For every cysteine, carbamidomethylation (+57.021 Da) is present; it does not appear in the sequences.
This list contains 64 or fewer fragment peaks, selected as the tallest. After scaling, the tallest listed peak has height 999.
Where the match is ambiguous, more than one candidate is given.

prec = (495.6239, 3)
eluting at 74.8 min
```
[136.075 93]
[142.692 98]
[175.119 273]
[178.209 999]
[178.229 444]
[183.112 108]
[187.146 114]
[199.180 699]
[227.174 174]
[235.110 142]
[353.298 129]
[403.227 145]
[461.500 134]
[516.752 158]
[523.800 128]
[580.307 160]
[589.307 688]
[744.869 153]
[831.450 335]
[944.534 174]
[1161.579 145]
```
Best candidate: LIVSQLK[+114.0429]WLDR 99%
Matched intensity: 48% | Bonds covered: 7 of 10 | Organism: Homo sapiens | Order taken from the database: S4-Q5, L9-D10
Peak identities:
175.12,y1
199.18,a2
227.17,b2
403.23,y3
580.31,y8++
589.31,y4
831.45,y5
944.53,y6

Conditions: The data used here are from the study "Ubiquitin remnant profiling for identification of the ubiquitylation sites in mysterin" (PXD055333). The sample is from Homo sapiens. Sample conditions: strain: HEK293T; material: cells; extract: K-ε-GG ubiquitin remnant peptide enrichment. The digesting enzyme was trypsin. The instrument in this experiment was Orbitrap Fusion Lumos; ions were fragmented by HCD.